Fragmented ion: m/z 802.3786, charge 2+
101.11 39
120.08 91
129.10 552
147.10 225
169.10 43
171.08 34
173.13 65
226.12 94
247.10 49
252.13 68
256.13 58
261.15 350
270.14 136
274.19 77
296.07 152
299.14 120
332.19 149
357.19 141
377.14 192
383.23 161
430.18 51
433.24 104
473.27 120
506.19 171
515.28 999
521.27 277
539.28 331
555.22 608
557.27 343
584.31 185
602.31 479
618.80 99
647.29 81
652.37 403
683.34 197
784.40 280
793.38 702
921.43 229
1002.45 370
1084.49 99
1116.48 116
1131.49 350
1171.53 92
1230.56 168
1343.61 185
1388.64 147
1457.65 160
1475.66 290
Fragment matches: 793.38 is precursor-H2O 2+; 129.10 is y1-H2O; 602.31 is b6; 1002.45 is y9; 261.15 is y2; 1131.49 is y10; 1475.66 is y14; 921.43 is b9; 683.34 is y6; 584.31 is b6-H2O; 1343.61 is b13; 1230.56 is y11; 1457.65 is b14; 332.19 is y3; 1388.64 is y13; 473.27 is b5; 433.24 is y4; 1084.49 is b10; 1171.53 is b11; 120.08 is immonium F; 256.13 is b3-NH3; 101.11 is a1
Assignment: KSGTVEGFDYSTANK
Certainty: 0.90
Modified residues: none; Theoretical neutral mass: 1602.7526 Da; Intensity explained: 49%; Bonds covered: 11 of 14; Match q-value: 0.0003; From protein: Cytochrome c domain-containing protein (HPBE_LOCUS26287, A0A183GUB8); Species: Heligmosomoides polygyrus; Residues whose order the peaks leave open: G3-T4, G7-D9

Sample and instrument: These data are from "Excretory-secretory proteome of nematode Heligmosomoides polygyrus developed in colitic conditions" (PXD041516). The origin of the sample is Heligmosomoides polygyrus bakeri. Sample conditions: material: excretory-secretory products; time: L4 stage (6 days post infection). Digested with trypsin. Instrument used: LTQ Orbitrap Elite.